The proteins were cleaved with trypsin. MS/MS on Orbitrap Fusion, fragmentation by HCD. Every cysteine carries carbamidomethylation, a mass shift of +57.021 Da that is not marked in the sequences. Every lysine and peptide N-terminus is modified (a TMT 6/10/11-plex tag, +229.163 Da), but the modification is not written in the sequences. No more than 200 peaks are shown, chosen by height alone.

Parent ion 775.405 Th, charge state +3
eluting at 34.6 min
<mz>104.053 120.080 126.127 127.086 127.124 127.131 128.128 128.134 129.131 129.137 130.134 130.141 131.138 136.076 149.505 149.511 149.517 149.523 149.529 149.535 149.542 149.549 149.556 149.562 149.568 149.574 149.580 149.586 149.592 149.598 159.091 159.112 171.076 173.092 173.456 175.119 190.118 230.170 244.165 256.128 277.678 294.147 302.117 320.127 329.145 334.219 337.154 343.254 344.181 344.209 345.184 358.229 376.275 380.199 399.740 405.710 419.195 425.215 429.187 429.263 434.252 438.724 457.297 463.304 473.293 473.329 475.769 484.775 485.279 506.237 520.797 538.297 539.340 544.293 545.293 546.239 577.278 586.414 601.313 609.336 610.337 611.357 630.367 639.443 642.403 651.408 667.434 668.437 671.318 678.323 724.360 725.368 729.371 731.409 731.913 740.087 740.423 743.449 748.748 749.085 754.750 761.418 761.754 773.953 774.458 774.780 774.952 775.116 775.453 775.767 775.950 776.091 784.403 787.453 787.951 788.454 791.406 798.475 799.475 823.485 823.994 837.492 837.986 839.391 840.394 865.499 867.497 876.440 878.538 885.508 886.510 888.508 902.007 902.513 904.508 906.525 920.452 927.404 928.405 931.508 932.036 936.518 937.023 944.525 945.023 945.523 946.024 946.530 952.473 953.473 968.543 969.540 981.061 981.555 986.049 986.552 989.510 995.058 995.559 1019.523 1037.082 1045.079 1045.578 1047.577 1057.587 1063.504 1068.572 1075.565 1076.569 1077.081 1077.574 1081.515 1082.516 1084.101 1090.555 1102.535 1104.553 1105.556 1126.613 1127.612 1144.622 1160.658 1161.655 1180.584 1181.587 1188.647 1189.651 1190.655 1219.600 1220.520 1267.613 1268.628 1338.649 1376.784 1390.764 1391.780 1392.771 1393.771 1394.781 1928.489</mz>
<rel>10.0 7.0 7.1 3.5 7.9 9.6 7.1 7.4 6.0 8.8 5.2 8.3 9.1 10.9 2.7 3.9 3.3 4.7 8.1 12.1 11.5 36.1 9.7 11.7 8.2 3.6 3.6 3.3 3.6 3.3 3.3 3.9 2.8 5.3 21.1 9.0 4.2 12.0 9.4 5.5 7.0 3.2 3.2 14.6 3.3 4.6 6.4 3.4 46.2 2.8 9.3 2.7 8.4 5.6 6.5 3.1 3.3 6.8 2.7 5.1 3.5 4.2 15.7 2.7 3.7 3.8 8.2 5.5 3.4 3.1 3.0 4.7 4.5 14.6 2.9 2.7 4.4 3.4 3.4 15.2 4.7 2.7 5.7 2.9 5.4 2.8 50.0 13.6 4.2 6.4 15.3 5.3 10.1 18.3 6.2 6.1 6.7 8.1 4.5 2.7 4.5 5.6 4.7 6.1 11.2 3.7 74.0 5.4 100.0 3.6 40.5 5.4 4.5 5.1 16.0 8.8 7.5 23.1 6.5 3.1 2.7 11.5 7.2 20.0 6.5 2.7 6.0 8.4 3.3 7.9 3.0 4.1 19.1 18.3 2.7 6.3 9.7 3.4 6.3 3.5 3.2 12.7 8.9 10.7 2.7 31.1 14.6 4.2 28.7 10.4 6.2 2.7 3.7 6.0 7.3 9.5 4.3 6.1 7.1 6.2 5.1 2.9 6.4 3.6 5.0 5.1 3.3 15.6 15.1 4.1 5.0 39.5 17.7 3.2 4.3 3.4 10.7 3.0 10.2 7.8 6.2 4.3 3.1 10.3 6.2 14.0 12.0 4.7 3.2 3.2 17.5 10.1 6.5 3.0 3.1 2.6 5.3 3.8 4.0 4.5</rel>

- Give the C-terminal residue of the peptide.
  It is arginine (R).

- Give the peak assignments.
  - 175.119: y1 +R
- 425.215: y3 +YS
- 538.297: y4 +L
- 609.336: y5 +A
- 724.360: y6 +D
- 839.391: y7 +D
- 952.473: y8 +I
- 1081.515: y9 +E
- 1180.584: y10 +V
- 1267.613: y11 +S
- 1338.649: y12 +A
- 344.209: b1 +N
- 457.297: b2 +L
- 667.434: b4 +PI
- 798.475: b5 +M
- 885.508: b6 +S
- 1057.587: b8 +TA
- 1144.622: b9 +S
- 1063.504: y9-H2O
- 867.497: b6-H2O
- 968.543: b7-H2O
- 1126.613: b9-H2O
- 639.443: a4
- 302.117: internal MST-H2O
- 320.127: internal MST
- 104.053: immonium M
- 136.076: immonium Y
- 230.170: tag ion
- 126.127: tag reporter
- 127.124: tag reporter
- 127.131: tag reporter
- 128.128: tag reporter
- 128.134: tag reporter
- 129.131: tag reporter
- 129.137: tag reporter
- 130.134: tag reporter
- 130.141: tag reporter
- 131.138: tag reporter
- 610.337: y5 13C
- 668.437: b4 13C
- 725.368: y6 13C
- 799.475: b5 13C
- 840.394: y7 13C
- 886.510: b6 13C
- 953.473: y8 13C
- 969.540: b7-H2O 13C
- 1082.516: y9 13C
- 1127.612: b9-H2O 13C
- 1181.587: y10 13C

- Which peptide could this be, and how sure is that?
  1. NLPIMSTASVEIDDALYSR [near certain]